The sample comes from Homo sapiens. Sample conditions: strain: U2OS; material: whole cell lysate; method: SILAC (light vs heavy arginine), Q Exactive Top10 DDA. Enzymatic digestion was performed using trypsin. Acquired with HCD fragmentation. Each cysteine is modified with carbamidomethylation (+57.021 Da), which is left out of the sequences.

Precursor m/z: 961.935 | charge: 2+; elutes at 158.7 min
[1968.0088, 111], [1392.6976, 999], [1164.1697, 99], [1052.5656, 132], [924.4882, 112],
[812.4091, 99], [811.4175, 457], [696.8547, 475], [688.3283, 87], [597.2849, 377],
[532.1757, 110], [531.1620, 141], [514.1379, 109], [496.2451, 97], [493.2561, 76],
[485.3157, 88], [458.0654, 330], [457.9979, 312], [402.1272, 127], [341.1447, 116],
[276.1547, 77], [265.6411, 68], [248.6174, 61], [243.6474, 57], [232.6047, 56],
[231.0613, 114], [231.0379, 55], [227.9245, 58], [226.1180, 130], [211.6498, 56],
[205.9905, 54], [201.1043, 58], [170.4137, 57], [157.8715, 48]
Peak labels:
276.1547: y2
496.2451: y4
597.2849: y5
811.4175: y7
924.4882: y8
1052.5656: y9
1392.6976: y12
696.8547: y12++
231.0613: b2
402.1272: b4
531.1620: b5
688.3283: y12-NH3++
514.1379: b5-NH3
226.1180: PQ internal
341.1447: NQ(+0.98)P internal
Rank 1: DDGNQ(+0.98)PQDQITITGYEK (fairly high, 95%)
Modified residues: deamidation on Q5 | Elemental formula: C80H123N21O34 | Monoisotopic mass: 1921.8541 Da | Matched intensity: 66% | Protein match: Vigilin (HDLBP, Q00341) | Organism: Homo sapiens | Order not shown by the fragments: G3-N4, P6-D8, T11-I12, G14-Y15, E16-K17